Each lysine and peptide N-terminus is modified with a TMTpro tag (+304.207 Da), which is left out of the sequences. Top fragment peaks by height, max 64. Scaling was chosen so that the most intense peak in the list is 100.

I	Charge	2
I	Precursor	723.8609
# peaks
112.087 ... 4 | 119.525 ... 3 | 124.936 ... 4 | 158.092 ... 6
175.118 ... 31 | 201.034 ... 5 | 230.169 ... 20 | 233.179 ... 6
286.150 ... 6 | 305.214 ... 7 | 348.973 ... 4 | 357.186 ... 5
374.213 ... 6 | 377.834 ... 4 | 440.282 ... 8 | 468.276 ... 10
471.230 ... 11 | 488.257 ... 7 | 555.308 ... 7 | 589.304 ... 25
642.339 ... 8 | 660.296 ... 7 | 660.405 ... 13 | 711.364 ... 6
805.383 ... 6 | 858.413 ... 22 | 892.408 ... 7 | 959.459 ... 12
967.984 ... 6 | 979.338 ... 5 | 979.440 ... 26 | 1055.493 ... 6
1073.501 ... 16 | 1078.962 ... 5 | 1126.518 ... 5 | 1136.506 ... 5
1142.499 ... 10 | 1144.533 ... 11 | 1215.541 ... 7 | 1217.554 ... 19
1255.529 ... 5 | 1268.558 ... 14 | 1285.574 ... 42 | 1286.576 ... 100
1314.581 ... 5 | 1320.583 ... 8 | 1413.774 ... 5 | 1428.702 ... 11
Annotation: 112.087 (imm. R-NH3); 158.092 (y(1)-NH3); 175.118 (y(1)); 286.150 (y(2)-NH3); 305.214 (whole tag); 357.186 (y(3)-NH3); 374.213 (y(3)); 440.282 (a(1)); 468.276 (b(1)); 471.230 (y(4)-NH3); 488.257 (y(4)); 555.308 (b(2)); 589.304 (y(5)); 642.339 (b(3)); 711.364 (b(4)-H2O); 805.383 (y(7)); 858.413 (b(5)); 892.408 (y(8)); 959.459 (b(6)); 979.440 (y(9)); 1055.493 (b(7)-H2O); 1073.501 (b(7)); 1144.533 (b(8))
Putative IDs: {"YSSSETNAQR": "99%"}
Molecular formula: C53[13C]7H96N16[15N]2O23 | Mass error: +0.1 ppm | Backbone bonds with an ion: 8 of 9 | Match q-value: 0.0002 | Neutral mass: 1445.707 Da | Order not shown by the fragments: S4-E5

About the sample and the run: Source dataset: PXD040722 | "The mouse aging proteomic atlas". Taxon: Mus musculus. Experimental condition: strain: C57BL/6J; genotype: wild type; mixed in run: ages 6, 15, 24 and 30 months. Protease used: trypsin. MS used: Orbitrap Fusion Lumos.